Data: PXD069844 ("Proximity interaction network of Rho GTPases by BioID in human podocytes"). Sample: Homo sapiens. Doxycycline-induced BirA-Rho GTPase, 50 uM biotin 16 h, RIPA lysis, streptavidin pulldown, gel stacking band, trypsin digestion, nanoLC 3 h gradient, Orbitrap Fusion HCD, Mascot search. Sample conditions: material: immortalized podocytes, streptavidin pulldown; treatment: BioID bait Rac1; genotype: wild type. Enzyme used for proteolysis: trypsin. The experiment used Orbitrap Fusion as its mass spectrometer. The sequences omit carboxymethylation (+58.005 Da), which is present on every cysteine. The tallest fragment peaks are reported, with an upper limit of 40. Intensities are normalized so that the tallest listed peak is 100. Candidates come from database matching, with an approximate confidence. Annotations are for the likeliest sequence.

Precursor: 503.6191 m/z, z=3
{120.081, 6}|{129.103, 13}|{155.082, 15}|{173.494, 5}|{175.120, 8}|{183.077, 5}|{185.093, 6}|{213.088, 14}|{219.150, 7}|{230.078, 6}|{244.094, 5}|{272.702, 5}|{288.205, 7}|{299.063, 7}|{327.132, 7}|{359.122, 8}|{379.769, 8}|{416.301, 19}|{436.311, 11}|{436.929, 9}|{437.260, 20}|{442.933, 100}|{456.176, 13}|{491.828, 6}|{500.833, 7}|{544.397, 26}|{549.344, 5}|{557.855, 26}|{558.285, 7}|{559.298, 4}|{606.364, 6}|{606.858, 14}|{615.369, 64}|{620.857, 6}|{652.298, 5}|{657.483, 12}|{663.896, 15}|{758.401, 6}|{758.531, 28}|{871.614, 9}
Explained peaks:
mz,ion
175.120,y1
288.205,y2
416.301,y3
544.397,y4
272.702,y4++
657.483,y5
758.531,y6
379.769,y6++
871.614,y7
436.311,y7++
500.833,y8++
557.855,y9++
615.369,y10++
663.896,y11++
442.933,y11+++
183.077,b2
491.828,y8-H2O++
549.344,y9-NH3++
606.364,y10-H2O++
606.858,y10-NH3++
155.082,a2
185.093,internal PD-CO
213.088,internal PD
230.078,internal DN
244.094,internal NE
327.132,internal PDN
359.122,internal DNE
456.176,internal PDNE
Matches:
* (-17.03)-QAPDNEITIKKLR (99%)
Mods: cyclisation to pyroglutamate on the N-terminus | Theoretical neutral mass: 1507.8358 Da | Error: -0.2 ppm | Bonds covered: 11 of 12 | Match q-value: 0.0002 | Species: Homo sapiens | Precursor neutral mass: 1507.835 Da | Order not shown by the fragments: Q1-A2